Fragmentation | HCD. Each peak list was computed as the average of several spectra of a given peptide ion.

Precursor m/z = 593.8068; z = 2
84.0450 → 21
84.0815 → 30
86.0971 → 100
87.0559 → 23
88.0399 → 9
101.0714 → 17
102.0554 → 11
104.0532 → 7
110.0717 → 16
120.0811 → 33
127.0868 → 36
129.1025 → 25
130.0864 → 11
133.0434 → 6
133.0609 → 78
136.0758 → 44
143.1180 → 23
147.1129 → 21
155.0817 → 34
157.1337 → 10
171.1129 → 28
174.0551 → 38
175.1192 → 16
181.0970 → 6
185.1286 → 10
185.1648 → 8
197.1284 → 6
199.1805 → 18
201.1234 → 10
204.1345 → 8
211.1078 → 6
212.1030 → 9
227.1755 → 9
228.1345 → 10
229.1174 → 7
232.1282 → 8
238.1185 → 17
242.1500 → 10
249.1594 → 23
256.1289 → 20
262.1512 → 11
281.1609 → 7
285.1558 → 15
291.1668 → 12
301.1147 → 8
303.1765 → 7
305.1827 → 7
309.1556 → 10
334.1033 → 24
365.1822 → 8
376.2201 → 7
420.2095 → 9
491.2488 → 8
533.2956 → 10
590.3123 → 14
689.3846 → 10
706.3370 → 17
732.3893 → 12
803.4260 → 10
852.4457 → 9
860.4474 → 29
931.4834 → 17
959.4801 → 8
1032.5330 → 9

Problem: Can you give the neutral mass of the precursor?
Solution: Result 1185.599 Da; calc: (m/z − 1.00728) × 2.

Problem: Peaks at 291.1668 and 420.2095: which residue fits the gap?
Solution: Subtraction gives 129.0427, which matches the residue mass of glutamate (E) (129.0426).

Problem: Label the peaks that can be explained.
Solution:
y1 +K 147.1129
y3 +GS 291.1668
y4 +E 420.2095
y5 +L 533.2956
y7 +AQ 732.3893
y8 +A 803.4260
y9 +G 860.4474
y10 +A 931.4834
y11 +T 1032.5330
b2 +GP 155.0817
b3 +T 256.1289
y1-H2O 129.1025
y1-NH3 130.0864
b3-H2O 238.1185
b4-H2O 309.1556
a2 127.0868
a3 228.1345
imm. E-H2O 84.0450
imm. K-NH3 84.0815
imm. L/I 86.0971
imm. Q 101.0714
imm. E 102.0554

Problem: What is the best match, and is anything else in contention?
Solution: GPTAGAAQLEGSK [very strong, 99%]

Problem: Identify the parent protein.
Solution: Phosphoribosylamine--glycine ligase (purD, P15640), residues 93 to 105.